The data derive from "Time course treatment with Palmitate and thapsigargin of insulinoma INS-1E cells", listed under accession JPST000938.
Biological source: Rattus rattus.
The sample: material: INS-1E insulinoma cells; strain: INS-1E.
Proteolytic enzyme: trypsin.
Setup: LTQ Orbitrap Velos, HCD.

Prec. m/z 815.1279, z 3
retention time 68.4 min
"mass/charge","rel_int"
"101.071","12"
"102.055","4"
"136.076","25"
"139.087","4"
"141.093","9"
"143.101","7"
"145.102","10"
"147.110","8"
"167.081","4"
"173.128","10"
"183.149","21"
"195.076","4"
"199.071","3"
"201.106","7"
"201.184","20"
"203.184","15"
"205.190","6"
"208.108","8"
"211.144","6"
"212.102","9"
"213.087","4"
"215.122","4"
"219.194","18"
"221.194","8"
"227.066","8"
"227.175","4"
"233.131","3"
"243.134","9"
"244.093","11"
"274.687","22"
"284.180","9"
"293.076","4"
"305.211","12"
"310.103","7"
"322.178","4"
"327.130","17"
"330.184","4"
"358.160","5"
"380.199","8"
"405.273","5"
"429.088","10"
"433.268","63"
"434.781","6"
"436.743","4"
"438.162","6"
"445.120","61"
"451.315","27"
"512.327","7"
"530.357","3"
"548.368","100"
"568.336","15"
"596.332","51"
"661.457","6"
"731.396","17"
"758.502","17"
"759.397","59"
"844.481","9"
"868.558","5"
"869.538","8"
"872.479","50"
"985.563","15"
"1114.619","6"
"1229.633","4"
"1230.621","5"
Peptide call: (itraq8)-QYYLLEDQTVQPLPK(itraq8)
ID confidence: firm
Monoisotopic mass: 2442.3620 Da | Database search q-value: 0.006 | Residues the ladder does not order: Q8-Q11
Interpreted peaks:
101.071: imm Q
102.055: imm E
136.076: imm Y
183.149: PL-CO internal
211.144: PL internal
227.175: LL internal
243.134: LE internal
244.093: DQ internal
274.687: y2++
305.211: cleaved tag
327.130: YY internal
358.160: LED internal
405.273: a1+
433.268: b1+
451.315: y1+
530.357: y2-H2O+
548.368: y2+
568.336: a2+
596.332: b2+
661.457: y3+
731.396: a3+
758.502: y4+
759.397: b3+
844.481: a4+
869.538: y5-NH3+
872.479: b4+
985.563: b5+
1114.619: b6+
1229.633: b7+
1230.621: b7+ isotope